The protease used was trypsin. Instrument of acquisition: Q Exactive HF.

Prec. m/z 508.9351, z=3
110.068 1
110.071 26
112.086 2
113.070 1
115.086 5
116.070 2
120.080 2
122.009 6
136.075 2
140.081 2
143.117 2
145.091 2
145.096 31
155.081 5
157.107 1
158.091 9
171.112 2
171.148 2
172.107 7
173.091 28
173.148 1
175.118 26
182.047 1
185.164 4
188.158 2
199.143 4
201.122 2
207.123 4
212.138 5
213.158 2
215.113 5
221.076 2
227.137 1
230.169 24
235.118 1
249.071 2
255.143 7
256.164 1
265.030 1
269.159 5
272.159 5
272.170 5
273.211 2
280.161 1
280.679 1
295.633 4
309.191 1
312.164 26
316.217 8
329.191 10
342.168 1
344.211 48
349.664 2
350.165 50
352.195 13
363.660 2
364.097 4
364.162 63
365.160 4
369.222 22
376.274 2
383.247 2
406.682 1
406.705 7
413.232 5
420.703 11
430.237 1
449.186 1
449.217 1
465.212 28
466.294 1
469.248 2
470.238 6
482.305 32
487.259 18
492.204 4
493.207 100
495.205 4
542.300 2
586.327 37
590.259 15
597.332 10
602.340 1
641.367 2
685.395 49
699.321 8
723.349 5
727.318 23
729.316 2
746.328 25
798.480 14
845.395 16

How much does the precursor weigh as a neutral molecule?
Subtract 1.00728 from the m/z and multiply the result by 3: 1523.783 Da.

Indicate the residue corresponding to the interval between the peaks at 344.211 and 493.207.
A difference of 148.996 is observed; it matches cysteine (C) with methylthio (MMTS) blocking, residue mass 148.997.

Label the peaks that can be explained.
110.071,H immonium
112.086,R-17 immonium
155.081,int. PG
157.107,y1-18
158.091,y1-17
171.148,int. VV-28
175.118,y1
185.164,int. IV-28
199.143,int. VV
207.123,int. PH-28
213.158,int. IV
215.113,y2-17
230.169,whole tag
235.118,int. PH
256.164,int. VVG
312.164,y3-17
316.217,a1
329.191,y3
344.211,b1
364.162,b4(2+)
420.703,b5(2+)
430.237,y4
465.212,a2
469.248,y5-18
470.238,b6(2+)
487.259,y5
493.207,b2
586.327,y6
590.259,b3
685.395,y7
699.321,a4
727.318,b4
798.480,y8

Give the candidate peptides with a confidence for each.
(+229.16)-NC(+45.99)PHIVVGTPGR
Confidence in the match: 98%